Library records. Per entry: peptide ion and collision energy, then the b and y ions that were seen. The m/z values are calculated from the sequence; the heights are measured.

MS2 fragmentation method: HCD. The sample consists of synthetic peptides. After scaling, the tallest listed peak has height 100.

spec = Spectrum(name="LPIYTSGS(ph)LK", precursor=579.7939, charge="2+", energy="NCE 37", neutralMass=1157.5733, msms=[(1045.497,3,"y9"),(835.360,19,"y7"),(672.296,8,"y6"),(571.249,4,"y5"),(523.252,3,"y9++"),(487.292,2,"b4"),(324.228,6,"b3"),(260.197,11,"y2"),(211.144,100,"b2"),(147.113,21,"y1")])

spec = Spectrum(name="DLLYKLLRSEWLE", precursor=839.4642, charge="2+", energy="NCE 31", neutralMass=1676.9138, msms=[(1449.810,10,"y11"),(1417.784,14,"b11"),(1336.726,57,"y10"),(1231.704,25,"b10"),(1173.663,65,"y9"),(1102.662,3,"b9"),(1045.568,87,"y8"),(1015.630,9,"b8"),(932.484,50,"y7"),(859.529,8,"b7"),(819.400,28,"y6"),(781.951,20,"y12++"),(765.938,37,"b12++"),(746.445,21,"b6"),(725.409,19,"y11++"),(709.396,49,"b11++"),(668.867,30,"y10++"),(663.298,2,"y5"),(633.361,3,"b5"),(616.356,23,"b10++"),(587.335,13,"y9++"),(508.319,3,"b8++"),(505.266,14,"b4"),(447.224,8,"y3"),(342.202,92,"b3"),(261.145,19,"y2"),(229.118,100,"b2"),(148.060,9,"y1")])

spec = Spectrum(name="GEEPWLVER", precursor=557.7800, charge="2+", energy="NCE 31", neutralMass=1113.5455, msms=[(928.489,14,"y7"),(799.446,100,"y6"),(712.330,1,"b6"),(702.393,29,"y5"),(516.314,37,"y4"),(403.230,28,"y3"),(400.227,70,"y6++"),(351.700,4,"y5++"),(316.114,6,"b3"),(304.162,18,"y2"),(187.071,44,"b2"),(175.119,11,"y1")])

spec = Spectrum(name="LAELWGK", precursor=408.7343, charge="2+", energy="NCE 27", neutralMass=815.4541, msms=[(703.377,100,"y6"),(670.356,1,"b6"),(632.340,85,"y5"),(503.298,25,"y4"),(390.214,39,"y3"),(314.171,13,"b3"),(204.134,22,"y2"),(185.128,40,"b2"),(147.113,4,"y1")])